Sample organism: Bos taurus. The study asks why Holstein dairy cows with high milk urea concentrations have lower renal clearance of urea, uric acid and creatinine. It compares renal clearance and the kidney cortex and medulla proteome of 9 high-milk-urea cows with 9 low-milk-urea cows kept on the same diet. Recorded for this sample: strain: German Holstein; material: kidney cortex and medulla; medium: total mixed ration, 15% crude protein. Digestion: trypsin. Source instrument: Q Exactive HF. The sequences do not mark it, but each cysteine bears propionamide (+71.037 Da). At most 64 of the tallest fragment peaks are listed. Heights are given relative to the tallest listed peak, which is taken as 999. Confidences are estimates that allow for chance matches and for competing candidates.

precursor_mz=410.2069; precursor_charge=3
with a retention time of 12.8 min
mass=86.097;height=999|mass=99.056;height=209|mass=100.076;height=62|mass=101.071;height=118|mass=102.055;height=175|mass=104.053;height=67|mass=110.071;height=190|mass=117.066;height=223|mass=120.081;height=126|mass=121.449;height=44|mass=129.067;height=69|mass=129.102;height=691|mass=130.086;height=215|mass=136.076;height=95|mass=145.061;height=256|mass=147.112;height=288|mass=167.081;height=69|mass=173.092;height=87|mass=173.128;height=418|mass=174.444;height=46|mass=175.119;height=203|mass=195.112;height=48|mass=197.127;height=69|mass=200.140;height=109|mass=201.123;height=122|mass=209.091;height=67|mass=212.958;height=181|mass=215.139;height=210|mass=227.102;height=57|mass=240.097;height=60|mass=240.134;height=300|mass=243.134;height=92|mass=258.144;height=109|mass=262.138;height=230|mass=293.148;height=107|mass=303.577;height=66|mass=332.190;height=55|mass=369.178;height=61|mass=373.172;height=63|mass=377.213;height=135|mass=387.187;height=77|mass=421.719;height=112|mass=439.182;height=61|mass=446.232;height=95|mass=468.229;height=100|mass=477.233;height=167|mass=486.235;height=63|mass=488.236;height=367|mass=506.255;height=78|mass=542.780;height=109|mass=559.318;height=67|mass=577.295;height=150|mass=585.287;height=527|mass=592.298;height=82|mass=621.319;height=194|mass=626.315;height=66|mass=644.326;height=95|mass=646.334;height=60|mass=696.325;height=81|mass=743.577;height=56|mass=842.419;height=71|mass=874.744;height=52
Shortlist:
  GSLEKEPPEDK (prob. 0.99)
Modified residues: none | Chemical formula: C52H85N13O21 | Monoisotopic mass: 1227.5983 Da | Share of listed intensity explained: 70% | Bonds covered: 7 of 10 | Protein: Cystathionine beta-synthase (CBS, A0A3Q1LSY7) | Measured neutral mass: 1227.599 Da
Peak labels: 147.11 y1 +K; 262.14 y2 +D; 488.24 y4 +PE; 585.29 y5 +P; 293.15 y5^2; 842.42 y7 +KE; 421.72 y7^2; 486.24 y8^2 +E; 542.78 y9^2 +L; 145.06 b2 +GS; 258.14 b3 +L; 387.19 b4 +E; 644.33 b6 +KE; 129.10 y1-H2O; 130.09 y1-NH3; 373.17 y3-H2O; 696.33 y6-H2O; 477.23 y8-H2O^2; 577.30 y10-H2O^2; 240.13 b3-H2O; 369.18 b4-H2O; 626.32 b6-H2O; 117.07 a2; 173.13 internal SL-CO; 195.11 internal PP; 201.12 internal SL; 209.09 internal EP-H2O; 215.14 internal LE-CO; 227.10 internal EP; 243.13 internal LE; 439.18 internal PPED; 86.10 imm L/I; 102.06 imm E